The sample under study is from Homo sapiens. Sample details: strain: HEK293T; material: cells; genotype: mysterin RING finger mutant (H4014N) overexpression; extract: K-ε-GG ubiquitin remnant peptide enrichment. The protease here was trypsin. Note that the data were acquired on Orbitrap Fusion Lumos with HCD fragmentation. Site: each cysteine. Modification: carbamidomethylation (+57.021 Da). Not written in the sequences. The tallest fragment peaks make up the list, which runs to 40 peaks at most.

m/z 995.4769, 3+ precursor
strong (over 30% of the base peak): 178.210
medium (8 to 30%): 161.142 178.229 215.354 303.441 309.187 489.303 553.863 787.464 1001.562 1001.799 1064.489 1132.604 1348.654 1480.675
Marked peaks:
y5: 489.303
y8: 787.464
y10: 1001.562
y11: 1132.604
Putative IDs:
- AAFDVNNK(+114.04)DVSVMMSEMDVNAIAGTLK 0.60